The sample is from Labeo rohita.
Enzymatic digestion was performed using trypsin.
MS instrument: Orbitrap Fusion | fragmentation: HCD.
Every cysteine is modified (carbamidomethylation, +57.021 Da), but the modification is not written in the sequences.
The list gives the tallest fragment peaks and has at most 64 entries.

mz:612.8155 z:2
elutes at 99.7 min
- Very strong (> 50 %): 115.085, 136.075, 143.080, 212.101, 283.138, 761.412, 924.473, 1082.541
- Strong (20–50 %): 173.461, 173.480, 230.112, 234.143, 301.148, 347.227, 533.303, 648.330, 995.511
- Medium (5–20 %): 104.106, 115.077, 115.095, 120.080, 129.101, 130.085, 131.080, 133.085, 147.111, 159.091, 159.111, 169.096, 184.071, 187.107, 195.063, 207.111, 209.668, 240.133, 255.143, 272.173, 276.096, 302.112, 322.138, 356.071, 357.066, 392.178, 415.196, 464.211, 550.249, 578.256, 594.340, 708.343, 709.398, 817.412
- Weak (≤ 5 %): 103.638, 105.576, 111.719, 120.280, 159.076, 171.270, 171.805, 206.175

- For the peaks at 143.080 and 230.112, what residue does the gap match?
  The spacing of 87.032 matches serine (S), whose residue mass is 87.032.

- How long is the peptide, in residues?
  It has 10 residues.

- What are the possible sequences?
  1. [Carbamyl]-VSAYIDWISK - high, 90%

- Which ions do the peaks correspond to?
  {"a1+": 115.085, "y9+": 1082.541, "b2-H2O+": 212.101, "b3-H2O+": 283.138, "y7+": 924.473, "y6+": 761.412, "imm. Y": 136.075, "b1+": 143.080, "y5+": 648.330, "y2+": 234.143, "b3+": 301.148, "y8+": 995.511, "b2+": 230.112, "y3+": 347.227, "y4+": 533.303, "int(IDW)": 415.196, "imm. W": 159.091, "int(YID)": 392.178, "y1+": 147.111, "int(DW)": 302.112, "int(YIDW)": 578.256, "y1-H2O+": 129.101, "b4+": 464.211, "int(SAY)": 322.138, "int(SA-CO)": 131.080, "y1-NH3+": 130.085, "int(SA)": 159.076}

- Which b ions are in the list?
  b1, b2, b3 and b4.